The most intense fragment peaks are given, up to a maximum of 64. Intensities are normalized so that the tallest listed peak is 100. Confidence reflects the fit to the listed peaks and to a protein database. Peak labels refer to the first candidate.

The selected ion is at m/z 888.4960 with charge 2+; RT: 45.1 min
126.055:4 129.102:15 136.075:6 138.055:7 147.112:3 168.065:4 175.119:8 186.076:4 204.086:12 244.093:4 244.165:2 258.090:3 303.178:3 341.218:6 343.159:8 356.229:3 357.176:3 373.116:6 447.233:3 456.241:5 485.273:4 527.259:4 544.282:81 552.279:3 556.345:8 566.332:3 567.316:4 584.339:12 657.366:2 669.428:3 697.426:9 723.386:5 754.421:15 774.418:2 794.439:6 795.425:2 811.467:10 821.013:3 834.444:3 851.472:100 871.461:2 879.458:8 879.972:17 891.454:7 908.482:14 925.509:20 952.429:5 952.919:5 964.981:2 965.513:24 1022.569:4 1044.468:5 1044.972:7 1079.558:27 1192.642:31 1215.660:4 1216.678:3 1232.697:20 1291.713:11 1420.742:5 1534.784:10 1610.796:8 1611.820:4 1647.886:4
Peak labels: y8 at 851.472, y5 at 544.282, y11 at 1192.642, y10 at 1079.558, y9 at 965.513, b8 at 925.509, b11 at 1232.697, prec-NH3^2 at 879.972, y7 at 754.421, b8-NH3 at 908.482, b5 at 584.339, y12 at 1291.713, y14 at 1534.784, b7 at 811.467, b6 at 697.426, y1 at 175.119, a5 at 556.345, internal NEV at 343.159, b7-NH3 at 794.439, internal INEV at 456.241, y13 at 1420.742, y5-NH3 at 527.259, internal NE at 244.093, b4 at 485.273, b9 at 1022.569, b5-NH3 at 567.316, y15 at 1647.886, a6 at 669.428, y4 at 447.233, y8-NH3 at 834.444, b3 at 356.229, internal INE at 357.176, b5-H2O at 566.332, y2 at 303.178, y6 at 657.366
Likeliest peptide: KINEVLNNPPIPGSQR - near certain
Elemental formula: C77H130N24O24
Mass error: +4.8 ppm
Bonds covered: 14 of 15
Neutral mass: 1774.977 Da

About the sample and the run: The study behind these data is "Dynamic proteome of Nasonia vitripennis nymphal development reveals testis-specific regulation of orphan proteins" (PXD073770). The sample was obtained from Nasonia vitripennis. Digestion protease: trypsin. Instrument of acquisition: Q Exactive HF.